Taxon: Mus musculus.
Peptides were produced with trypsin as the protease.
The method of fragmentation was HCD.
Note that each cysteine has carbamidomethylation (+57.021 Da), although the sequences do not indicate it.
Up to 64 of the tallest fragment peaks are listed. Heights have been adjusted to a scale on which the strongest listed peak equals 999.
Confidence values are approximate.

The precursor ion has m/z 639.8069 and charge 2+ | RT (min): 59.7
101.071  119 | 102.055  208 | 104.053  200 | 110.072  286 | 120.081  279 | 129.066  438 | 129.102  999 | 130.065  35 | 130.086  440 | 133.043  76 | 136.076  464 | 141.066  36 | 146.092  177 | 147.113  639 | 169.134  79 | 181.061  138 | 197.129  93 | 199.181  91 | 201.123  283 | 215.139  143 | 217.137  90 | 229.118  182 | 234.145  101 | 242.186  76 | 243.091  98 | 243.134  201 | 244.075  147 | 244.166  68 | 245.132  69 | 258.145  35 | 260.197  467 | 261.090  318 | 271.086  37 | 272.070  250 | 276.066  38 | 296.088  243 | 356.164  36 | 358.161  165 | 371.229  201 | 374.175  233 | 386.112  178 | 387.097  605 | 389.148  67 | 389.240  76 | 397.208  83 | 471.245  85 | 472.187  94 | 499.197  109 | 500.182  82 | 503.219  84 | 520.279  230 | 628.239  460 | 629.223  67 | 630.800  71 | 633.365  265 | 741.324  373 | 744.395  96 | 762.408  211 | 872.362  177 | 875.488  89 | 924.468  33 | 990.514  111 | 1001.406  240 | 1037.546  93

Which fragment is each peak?
129.102,y1-H2O
147.113,y1
387.097,b3-NH3
260.197,y2
628.239,b5-H2O
130.086,y1-NH3
741.324,b6-H2O
261.090,internal ME
201.123,internal DL-CO
633.365,y5
272.070,b2-NH3
1001.406,b8-H2O
374.175,internal EIM
520.279,y4
762.408,y6
102.055,immonium E
243.134,internal LE
371.229,y3-H2O
104.053,immonium M
229.118,internal DL
386.112,b3-H2O
872.362,b7-H2O
358.161,internal DLE
215.139,internal LE-CO
101.071,a1
990.514,y8
499.197,b4-H2O
744.395,y6-H2O
217.137,internal IM-CO
875.488,y7
471.245,internal DLEI
503.219,internal EIME
500.182,b4-NH3
242.186,y2-H2O
133.043,immonium C(cam)
389.240,y3
630.800,precursor-H2O^2+
245.132,internal IM
629.223,b5-NH3
389.148,internal CDL
276.066,internal CD
271.086,b2-H2O
356.164,internal EIM-H2O

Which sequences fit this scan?
QCDLEIMEIK - 0.99

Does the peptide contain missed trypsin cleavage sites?
Zero missed sites.

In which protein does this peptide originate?
Intersectin-2 (Itsn2, Q9Z0R6), residues 530 to 539 (shared; other genes: 1).